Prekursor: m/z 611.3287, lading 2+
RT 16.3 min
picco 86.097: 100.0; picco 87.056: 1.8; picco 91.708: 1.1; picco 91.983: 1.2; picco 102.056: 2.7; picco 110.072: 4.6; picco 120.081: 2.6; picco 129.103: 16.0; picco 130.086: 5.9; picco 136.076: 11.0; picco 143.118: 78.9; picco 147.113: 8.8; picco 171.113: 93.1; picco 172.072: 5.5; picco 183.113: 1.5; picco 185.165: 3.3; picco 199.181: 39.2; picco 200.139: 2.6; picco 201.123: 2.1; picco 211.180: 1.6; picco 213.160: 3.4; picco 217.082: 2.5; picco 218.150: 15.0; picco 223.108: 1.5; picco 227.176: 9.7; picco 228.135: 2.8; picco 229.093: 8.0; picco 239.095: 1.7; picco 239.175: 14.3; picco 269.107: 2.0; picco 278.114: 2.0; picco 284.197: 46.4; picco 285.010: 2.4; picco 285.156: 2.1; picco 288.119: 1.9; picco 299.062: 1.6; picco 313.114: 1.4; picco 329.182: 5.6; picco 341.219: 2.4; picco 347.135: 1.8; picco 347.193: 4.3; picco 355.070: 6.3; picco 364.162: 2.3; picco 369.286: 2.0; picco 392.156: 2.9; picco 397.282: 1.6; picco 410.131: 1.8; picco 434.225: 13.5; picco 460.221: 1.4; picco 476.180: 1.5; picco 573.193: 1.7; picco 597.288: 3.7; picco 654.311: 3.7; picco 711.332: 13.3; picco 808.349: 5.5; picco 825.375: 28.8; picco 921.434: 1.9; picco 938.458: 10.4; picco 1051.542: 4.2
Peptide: AVLINGGYSEAK
Probability correct: 0.99
Calculated mass: 1220.6401 Da | Precursor error: +2.2 ppm | Share of listed intensity explained: 91% | Bond coverage: 10 of 11 | Protein match: DNA-directed RNA polymerase subunit beta (rpoB, A0A1Q1L9C9) | Measured neutral mass: 1220.643 Da | Stretches of unproven order: A1-V2
Ions assigned:
m/z 86.097: immonium L/I
m/z 87.056: immonium N
m/z 102.056: immonium E
m/z 129.103: y1-H2O+
m/z 130.086: y1-NH3+
m/z 136.076: immonium Y
m/z 143.118: a2+
m/z 147.113: y1+
m/z 171.113: b2+
m/z 172.072: int(NG)
m/z 185.165: int(VL-CO)
m/z 199.181: int(LI-CO)
m/z 200.139: y2-H2O+
m/z 201.123: y2-NH3+
m/z 213.160: int(VL)
m/z 217.082: int(SE)
m/z 218.150: y2+
m/z 227.176: int(LI)
m/z 228.135: int(IN)
m/z 229.093: int(NGG)
m/z 278.114: int(GGY)
m/z 284.197: b3+
m/z 285.156: int(ING)
m/z 288.119: int(SEA)
m/z 329.182: y3-H2O+
m/z 341.219: int(LIN)
m/z 347.193: y3+
m/z 369.286: a4+
m/z 392.156: int(NGGY)
m/z 397.282: b4+
m/z 434.225: y4+
m/z 597.288: y5+
m/z 654.311: y6+
m/z 711.332: y7+
m/z 808.349: y8-NH3+
m/z 825.375: y8+
m/z 921.434: y9-NH3+
m/z 938.458: y9+
m/z 1051.542: y10+

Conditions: Sampled organism(s): Vibrio anguillarum. Peptides were generated by digestion with trypsin. Note that the data were acquired on Q Exactive with HCD fragmentation.